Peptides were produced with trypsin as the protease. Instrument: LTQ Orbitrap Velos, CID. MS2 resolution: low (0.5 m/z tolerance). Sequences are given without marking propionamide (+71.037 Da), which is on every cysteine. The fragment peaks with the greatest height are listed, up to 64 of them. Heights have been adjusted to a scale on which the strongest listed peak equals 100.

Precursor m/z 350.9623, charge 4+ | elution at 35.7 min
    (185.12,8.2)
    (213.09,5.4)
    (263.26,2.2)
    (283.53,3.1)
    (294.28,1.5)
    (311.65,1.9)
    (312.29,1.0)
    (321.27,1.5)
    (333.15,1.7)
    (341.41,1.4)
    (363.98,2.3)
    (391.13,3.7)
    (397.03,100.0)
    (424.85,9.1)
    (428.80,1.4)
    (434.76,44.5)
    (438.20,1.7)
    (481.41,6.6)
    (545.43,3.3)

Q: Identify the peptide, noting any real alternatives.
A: VLVKIPEGDKFR
Probability: 0.99

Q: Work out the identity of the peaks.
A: 397.03 is y10(3+) | 434.76 is y11(3+) | 424.85 is y7(2+) | 185.12 is a2 | 481.41 is y8(2+) | 213.09 is b2 | 545.43 is y9(2+) | 363.98 is y9(3+)

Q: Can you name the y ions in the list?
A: y7, y8, y9, y10 and y11.

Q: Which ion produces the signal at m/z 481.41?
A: m/z 481.41 is due to y8(2+), that is, the last 8 residues (IPEGDKFR), charge 2+.

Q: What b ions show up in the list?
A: b2.